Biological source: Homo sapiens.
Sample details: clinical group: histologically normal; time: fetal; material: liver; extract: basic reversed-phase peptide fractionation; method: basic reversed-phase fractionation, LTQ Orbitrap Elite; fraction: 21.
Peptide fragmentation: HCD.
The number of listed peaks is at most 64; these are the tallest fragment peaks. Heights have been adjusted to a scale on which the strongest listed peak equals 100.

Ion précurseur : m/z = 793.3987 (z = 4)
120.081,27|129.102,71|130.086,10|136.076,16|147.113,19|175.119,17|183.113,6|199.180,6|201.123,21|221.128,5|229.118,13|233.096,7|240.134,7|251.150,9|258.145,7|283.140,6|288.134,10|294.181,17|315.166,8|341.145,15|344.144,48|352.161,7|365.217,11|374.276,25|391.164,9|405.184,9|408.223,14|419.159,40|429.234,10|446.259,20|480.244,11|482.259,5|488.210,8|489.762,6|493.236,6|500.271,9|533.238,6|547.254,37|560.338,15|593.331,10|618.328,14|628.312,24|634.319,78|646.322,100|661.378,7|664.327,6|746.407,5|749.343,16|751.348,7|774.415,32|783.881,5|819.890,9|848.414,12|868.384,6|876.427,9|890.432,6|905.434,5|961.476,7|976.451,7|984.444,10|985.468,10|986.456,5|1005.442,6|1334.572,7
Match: LDDLKGTFAQLSELHC(cam)DKLHVDPENFK as its M+1 isotope
Assignment confidence: 0.90
Formula: C140H217N37O45S | Calculated mass: 3168.5550 Da | Order not shown by the fragments: L1-D2, L4-E13, C16-L19, P23-E24
Fragment ions: immonium F 120.081 | y1-H2O 129.102 | y1-NH3 130.086 | y1 147.113 | a2 201.123 | b2 229.118 | y2 294.181 | int(PEN) 341.145 | b3 344.144 | int(HVD) 352.161 | y3 408.223 | int(PENF) 488.210 | y8²⁺ 493.236 | y5 634.319 | y6 749.343 | y12²⁺ 751.348 | y13²⁺ 819.890 | y7 848.414 | y14²⁺ 876.427 | y8 985.468